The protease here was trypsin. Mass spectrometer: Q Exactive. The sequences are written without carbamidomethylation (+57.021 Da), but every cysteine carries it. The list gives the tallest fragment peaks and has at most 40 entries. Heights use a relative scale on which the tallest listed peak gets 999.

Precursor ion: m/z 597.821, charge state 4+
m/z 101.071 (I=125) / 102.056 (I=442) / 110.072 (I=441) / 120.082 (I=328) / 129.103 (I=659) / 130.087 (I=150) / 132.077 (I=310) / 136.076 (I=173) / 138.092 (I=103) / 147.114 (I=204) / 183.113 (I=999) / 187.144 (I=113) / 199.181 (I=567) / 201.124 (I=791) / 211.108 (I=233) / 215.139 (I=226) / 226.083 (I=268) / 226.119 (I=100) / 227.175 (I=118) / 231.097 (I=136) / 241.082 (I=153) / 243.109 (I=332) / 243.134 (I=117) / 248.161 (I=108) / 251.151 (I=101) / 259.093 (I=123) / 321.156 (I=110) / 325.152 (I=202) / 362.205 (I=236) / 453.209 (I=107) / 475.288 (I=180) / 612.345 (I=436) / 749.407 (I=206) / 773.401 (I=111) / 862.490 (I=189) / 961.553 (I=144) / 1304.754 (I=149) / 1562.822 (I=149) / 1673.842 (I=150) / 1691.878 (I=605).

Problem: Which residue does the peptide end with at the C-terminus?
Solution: Lysine, written K.

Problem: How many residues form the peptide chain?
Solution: Length: 20 residues.

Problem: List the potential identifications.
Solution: EVNQLIEEETNKVLHHLNTK
Certainty: 99%

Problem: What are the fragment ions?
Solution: y1 (147.11); y2 (248.16); y3 (362.21); y4 (475.29); y5 (612.35); y6 (749.41); y7 (862.49); y8 (961.55); y11 (1304.75); y13 (1562.82); y14 (1691.88); y1-H2O (129.10); y1-NH3 (130.09); y13-NH3(2+) (773.40); y14-H2O (1673.84); b2-H2O (211.11); b3-H2O (325.15); b4-H2O (453.21); a1 (102.06); a2 (201.12); LI-CO internal (199.18); IE-CO internal (215.14); LI internal (227.18); ET internal (231.10); EE-H2O internal (241.08); NQ internal (243.11); IE internal (243.13); LH internal (251.15); EE internal (259.09); immonium Q (101.07); immonium H (110.07)

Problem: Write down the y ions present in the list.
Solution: y1, y2, y3, y4, y5, y6, y7, y8, y11, y13 and y14.

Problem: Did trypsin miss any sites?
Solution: 1 left uncut: after K12.